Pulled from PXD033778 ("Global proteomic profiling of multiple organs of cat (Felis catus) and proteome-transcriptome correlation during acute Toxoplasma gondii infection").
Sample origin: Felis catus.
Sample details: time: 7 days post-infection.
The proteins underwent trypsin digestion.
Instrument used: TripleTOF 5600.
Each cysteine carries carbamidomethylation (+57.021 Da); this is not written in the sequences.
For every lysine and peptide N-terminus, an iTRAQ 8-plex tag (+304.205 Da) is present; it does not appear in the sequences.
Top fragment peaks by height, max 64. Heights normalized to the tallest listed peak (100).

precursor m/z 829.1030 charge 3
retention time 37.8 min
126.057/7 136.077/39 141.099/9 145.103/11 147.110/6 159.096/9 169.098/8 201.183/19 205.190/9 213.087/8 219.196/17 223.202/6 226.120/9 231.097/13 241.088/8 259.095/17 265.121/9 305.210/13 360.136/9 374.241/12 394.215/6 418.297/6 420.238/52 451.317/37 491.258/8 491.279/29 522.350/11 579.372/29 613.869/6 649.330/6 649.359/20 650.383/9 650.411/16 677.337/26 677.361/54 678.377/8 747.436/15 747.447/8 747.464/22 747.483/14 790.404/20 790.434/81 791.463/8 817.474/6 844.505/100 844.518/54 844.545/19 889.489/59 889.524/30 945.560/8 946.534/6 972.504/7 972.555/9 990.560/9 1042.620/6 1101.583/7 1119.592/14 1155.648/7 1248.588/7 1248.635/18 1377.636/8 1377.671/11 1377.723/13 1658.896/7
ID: DAWLVTEEEYTPPAGAK
Probability: 0.99
Next best: none found
Mods: only the fixed ones; Theoretical neutral mass: 2484.2998 Da; Mass error: -5.1 ppm; Share of listed intensity explained: 56%; Bonds covered: 16 of 16; Taxon: Felis catus
Marked peaks: {"imm Y": 136.08, "internal-PA": 169.10, "internal-TE-H2O": 213.09, "internal-PAG": 226.12, "internal-TE": 231.10, "whole tag": 305.21, "y5++": 374.24, "b1": 420.24, "y1": 451.32, "b2": 491.28, "y2": 522.35, "y3": 579.37, "a3": 649.36, "y4": 650.41, "b3": 677.36, "y5": 747.46, "y12-NH3++": 790.40, "b4": 790.43, "y6": 844.52, "b5": 889.52, "y7": 945.56, "b6-H2O": 972.56, "b6": 990.56, "b7-H2O": 1101.58, "b7": 1119.59, "b8": 1248.64, "b9": 1377.67}